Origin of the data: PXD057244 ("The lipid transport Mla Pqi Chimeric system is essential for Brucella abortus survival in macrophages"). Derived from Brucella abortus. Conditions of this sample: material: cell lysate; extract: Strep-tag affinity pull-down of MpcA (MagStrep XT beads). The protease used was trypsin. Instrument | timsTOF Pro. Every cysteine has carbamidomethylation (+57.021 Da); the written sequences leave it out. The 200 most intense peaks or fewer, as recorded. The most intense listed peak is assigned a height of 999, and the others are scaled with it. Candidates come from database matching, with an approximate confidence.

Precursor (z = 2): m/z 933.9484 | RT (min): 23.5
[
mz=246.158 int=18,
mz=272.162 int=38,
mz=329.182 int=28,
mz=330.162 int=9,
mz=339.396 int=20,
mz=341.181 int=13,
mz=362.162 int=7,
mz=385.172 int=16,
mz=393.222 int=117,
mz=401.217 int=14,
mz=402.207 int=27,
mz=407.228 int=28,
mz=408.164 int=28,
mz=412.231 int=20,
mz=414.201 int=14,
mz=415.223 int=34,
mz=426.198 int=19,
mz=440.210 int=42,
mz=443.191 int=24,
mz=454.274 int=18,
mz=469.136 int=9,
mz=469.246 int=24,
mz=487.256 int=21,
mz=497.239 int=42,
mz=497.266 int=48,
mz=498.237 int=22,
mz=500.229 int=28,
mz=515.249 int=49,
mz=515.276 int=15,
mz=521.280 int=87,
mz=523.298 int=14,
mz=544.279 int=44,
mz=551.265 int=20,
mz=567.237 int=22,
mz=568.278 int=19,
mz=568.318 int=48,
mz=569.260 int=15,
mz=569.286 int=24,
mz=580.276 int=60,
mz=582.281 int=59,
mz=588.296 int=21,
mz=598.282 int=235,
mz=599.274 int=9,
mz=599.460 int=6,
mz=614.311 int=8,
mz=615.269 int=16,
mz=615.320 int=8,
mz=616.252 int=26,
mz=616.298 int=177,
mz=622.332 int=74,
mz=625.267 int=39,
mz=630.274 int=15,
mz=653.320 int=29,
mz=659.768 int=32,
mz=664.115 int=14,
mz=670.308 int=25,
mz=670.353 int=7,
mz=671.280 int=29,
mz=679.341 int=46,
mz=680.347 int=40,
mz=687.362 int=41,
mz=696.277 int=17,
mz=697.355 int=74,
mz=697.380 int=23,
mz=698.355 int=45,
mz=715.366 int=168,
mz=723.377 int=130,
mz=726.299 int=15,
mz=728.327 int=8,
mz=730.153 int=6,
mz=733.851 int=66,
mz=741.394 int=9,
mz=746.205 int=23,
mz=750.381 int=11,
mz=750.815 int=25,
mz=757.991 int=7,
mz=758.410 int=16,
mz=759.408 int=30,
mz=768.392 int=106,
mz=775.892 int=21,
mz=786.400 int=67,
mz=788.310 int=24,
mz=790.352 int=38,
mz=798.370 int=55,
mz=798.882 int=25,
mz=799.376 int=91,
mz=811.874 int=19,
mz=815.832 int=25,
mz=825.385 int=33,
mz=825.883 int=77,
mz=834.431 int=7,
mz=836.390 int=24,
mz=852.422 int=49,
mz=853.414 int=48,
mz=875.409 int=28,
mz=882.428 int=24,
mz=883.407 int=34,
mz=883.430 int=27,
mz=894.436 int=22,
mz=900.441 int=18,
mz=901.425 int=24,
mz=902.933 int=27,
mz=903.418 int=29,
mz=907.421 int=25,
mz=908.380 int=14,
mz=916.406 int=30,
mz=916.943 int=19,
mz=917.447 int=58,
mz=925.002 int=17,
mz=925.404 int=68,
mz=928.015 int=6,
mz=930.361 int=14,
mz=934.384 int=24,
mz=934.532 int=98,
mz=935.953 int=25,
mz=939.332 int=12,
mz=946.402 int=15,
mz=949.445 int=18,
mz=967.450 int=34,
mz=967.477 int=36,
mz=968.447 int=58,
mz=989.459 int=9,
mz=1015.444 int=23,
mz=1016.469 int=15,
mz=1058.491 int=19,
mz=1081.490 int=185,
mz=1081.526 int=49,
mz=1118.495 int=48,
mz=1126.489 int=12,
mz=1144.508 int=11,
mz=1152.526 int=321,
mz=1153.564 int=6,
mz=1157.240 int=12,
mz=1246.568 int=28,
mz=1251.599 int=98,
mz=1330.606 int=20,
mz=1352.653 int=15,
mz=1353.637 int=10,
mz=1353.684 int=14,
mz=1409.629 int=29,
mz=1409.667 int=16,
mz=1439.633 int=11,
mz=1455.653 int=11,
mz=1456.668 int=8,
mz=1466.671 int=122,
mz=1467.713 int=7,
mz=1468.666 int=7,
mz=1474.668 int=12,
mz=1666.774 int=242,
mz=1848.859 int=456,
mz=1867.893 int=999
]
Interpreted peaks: {"246.158": "y(2) +AR", "393.222": "y(3) +F", "521.280": "y(4) +Q", "622.332": "y(5) +T", "723.377": "y(6) +T", "852.422": "y(7) +E", "967.450": "y(8) +D", "1081.490": "y(9) +N", "1152.526": "y(10) +A", "1251.599": "y(11) +V", "1352.653": "y(12) +T", "1409.667": "y(13) +G", "1466.671": "y(14) +G", "733.851": "y(14)++", "798.370": "y(15)++ +E", "1666.774": "y(16) +A", "883.430": "y(17)++ +V", "272.162": "b(3) +TVA", "515.249": "b(6) +EGG", "616.298": "b(7) +T", "715.366": "b(8) +V", "786.400": "b(9) +A", "900.441": "b(10) +N", "1144.508": "b(12) +DE", "1474.668": "b(15) +TTQ", "949.445": "y(8)-H2O", "825.385": "y(16)-NH3++", "440.210": "b(5)-H2O", "497.239": "b(6)-H2O", "598.282": "b(7)-H2O", "697.355": "b(8)-H2O", "768.392": "b(9)-H2O", "882.428": "b(10)-H2O", "883.407": "b(10)-NH3", "1126.489": "b(12)-H2O", "588.296": "a(7)", "758.410": "a(9)", "329.182": "GTVA internal", "698.355": "b(8)-H2O iso1"}
Best match: TVAEGGTVANDETTQFAR (secure)
Mods: none; Elemental formula: C77H123N23O31; Explained intensity: 41%; Bonds covered: 16 of 17; From protein: Flagellar biosynthesis protein FlgM (BruAb1_1479, Q57C27); Position in protein: 88-105; Species: Brucella abortus; Order not fixed by the main ion series: A17-R18